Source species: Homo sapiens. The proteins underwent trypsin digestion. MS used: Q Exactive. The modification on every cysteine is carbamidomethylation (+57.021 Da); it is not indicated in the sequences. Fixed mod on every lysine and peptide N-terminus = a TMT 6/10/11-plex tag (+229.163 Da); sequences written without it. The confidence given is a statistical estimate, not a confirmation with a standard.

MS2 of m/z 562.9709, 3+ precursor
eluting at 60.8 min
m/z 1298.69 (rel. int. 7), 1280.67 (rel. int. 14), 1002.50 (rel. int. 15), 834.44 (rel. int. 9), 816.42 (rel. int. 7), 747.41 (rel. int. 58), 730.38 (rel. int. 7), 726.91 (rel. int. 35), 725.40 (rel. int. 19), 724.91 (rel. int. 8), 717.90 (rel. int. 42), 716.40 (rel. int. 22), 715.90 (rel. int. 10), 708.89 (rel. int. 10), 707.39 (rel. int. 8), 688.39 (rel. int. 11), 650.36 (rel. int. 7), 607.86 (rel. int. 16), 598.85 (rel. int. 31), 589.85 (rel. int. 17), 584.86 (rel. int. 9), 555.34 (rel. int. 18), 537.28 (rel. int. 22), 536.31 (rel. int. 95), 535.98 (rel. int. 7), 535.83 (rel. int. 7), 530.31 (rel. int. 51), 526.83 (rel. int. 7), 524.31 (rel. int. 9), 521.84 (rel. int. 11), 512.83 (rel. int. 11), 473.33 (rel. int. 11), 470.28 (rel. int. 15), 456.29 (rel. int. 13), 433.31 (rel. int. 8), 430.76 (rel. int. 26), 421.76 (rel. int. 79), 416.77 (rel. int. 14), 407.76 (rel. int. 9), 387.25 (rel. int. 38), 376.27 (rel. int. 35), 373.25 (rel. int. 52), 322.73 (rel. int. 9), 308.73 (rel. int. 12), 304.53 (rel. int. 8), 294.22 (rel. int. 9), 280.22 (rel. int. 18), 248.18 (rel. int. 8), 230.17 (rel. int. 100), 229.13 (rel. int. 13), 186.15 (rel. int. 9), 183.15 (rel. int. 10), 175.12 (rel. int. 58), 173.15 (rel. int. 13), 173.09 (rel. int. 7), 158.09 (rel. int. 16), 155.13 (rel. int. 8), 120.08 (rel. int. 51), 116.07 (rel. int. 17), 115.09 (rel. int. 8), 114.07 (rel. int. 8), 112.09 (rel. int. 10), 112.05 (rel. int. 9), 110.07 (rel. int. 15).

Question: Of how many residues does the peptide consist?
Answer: 11 amino acid residues.

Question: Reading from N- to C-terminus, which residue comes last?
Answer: Arginine, i.e. R.

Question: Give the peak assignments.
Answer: 175.12 (y1) | 537.28 (y5) | 650.36 (y6) | 747.41 (y7) | 294.22 (b1++) | 322.73 (b2++) | 387.25 (b3++) | 158.09 (y1-NH3) | 229.13 (y2-NH3) | 730.38 (y7-NH3) | 1002.50 (y10-H3PO4) | 421.76 (b4-H3PO4++) | 470.28 (b5-H3PO4++) | 526.83 (b6-H3PO4++) | 555.34 (b7-H3PO4++) | 598.85 (b8-H3PO4++) | 530.31 (precursor-H3PO4+++) | 112.09 (immonium R-NH3) | 120.08 (immonium F) | 230.17 (cleaved tag)

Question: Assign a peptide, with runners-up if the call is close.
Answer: KGES(+79.97)PLGSFAR
Confidence: 0.99

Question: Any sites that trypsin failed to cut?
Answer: The missed-cleavage count is 1, with no cut after K1.